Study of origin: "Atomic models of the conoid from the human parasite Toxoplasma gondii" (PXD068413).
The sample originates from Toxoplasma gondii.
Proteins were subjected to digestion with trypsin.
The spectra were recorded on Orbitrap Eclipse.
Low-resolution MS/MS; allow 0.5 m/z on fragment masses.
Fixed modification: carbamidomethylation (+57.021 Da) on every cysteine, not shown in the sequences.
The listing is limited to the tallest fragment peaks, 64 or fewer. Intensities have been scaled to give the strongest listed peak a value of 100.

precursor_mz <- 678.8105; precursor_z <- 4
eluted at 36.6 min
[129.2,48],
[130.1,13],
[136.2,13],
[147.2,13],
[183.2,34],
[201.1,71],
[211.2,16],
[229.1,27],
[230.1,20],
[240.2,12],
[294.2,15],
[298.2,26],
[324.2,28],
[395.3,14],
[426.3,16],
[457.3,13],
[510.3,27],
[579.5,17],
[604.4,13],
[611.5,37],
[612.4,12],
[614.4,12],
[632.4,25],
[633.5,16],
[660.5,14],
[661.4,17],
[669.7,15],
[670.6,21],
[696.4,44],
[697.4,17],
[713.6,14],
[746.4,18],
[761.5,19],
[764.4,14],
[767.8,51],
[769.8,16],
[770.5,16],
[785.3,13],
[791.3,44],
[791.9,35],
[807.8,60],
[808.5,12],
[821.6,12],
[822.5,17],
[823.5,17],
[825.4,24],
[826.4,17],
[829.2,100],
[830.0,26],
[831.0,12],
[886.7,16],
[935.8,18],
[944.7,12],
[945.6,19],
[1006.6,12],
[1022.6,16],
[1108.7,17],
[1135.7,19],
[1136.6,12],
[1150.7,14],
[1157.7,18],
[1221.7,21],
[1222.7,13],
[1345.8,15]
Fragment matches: 147.2 [y1 +K]; 294.2 [y2 +M(+15.99)]; 510.3 [y4 +SE]; 696.4 [y6 +GE]; 825.4 [y7 +E]; 1221.7 [y11]; 611.5 [y11^2]; 1150.7 [y19^2]; 767.8 [y19^3]; 791.3 [y20^3 +A]; 829.2 [y21^3 +L]; 229.1 [b2 +EV]; 746.4 [b12^2]; 944.7 [b16^2]; 129.2 [y1-H2O]; 211.2 [b2-H2O]; 324.2 [b3-H2O]; 395.3 [b4-H2O]; 821.6 [b14-H2O^2]; 201.1 [a2]; 136.2 [immonium Y]; 697.4 [y6+i]; 1222.7 [y11+i]
Best candidate: EVLAYREDEEEKPAEVEGESEM(+15.99)K
P(correct): 99%
Modifications: oxidation on M22 | Elemental formula: C113H178N28O47S | Calculated monoisotopic mass: 2711.2120 Da | Explained intensity: 48% | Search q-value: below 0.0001 | From protein: Minor histocompatibility antigen h13, putative (TGME49_237150, S8GDV7) | Protein's organism: Toxoplasma gondii | Neutral mass: 2711.213 Da